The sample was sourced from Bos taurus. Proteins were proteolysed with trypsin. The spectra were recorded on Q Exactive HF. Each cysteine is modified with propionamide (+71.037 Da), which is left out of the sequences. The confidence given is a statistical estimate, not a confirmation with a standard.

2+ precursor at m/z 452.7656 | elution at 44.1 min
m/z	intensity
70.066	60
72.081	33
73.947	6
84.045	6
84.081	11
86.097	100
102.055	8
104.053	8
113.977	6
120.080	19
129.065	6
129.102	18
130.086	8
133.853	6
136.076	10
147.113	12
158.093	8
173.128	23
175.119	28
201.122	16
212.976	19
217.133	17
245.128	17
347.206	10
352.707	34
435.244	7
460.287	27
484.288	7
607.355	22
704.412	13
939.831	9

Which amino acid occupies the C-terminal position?
That is arginine (R).

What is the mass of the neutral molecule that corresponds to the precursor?
That works out to 903.517 Da: (m/z − 1.00728) × 2.

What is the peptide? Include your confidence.
LSPFLATR
Estimated probability: 99%
Not ruled out: none found

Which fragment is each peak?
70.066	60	immonium P
72.081	33	none
73.947	6	none
84.045	6	none
84.081	11	none
86.097	100	immonium L/I
102.055	8	none
104.053	8	none
113.977	6	none
120.080	19	immonium F
129.065	6	none
129.102	18	none
130.086	8	none
133.853	6	none
136.076	10	none
147.113	12	none
158.093	8	y1-NH3
173.128	23	a2
175.119	28	y1
201.122	16	b2
212.976	19	none
217.133	17	internal-PF-CO
245.128	17	internal-PF
347.206	10	y3
352.707	34	y6 2+
435.244	7	none
460.287	27	y4
484.288	7	none
607.355	22	y5
704.412	13	y6
939.831	9	none

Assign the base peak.
The signal at m/z 86.097 corresponds to immonium L/I, namely the immonium ion of leucine or isoleucine.